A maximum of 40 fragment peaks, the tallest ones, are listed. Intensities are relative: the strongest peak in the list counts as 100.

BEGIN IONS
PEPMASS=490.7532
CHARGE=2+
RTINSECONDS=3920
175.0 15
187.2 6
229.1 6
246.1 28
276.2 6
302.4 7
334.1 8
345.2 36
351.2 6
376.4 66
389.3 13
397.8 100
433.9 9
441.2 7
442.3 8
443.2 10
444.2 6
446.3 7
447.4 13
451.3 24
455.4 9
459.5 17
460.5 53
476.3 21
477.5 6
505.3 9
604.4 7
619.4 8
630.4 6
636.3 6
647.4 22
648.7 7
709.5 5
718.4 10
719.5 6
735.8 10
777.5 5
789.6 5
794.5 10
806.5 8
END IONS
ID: ADFK(carb)MVAR (good)
PTMs: carbamylation on K4; Chemical formula: C42H69N13O12S; Calculated monoisotopic mass: 979.4909 Da; Precursor error: +0.9 ppm; Matched intensity: 52%; Cleavages seen: 7 of 7; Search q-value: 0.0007; Residues whose order the peaks leave open: none
Peaks accounted for:
y1: 175.0
b2: 187.2
y2-NH3: 229.1
y2: 246.1
b3: 334.1
y3: 345.2
y6(2+): 397.8
y7(2+): 455.4
y4: 476.3
y4 13C: 477.5
b4: 505.3
b5-NH3: 619.4
y5-NH3: 630.4
b5: 636.3
y5: 647.4
b6-NH3: 718.4
y6-NH3: 777.5
y6: 794.5
b7: 806.5

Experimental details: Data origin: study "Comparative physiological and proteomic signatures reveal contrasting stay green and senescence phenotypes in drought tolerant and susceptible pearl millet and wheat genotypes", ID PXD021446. The study covers Triticum aestivum and [Pennisetum] glaucum subsp. monodii. The sample: extract: total protein, SDS-PAGE pre-fractionated, in-gel tryptic digest. Digest: trypsin. Spectra were acquired by CID fragmentation; the instrument was LTQ Orbitrap Elite. Fragment masses are of low resolution, good to about 0.5 m/z.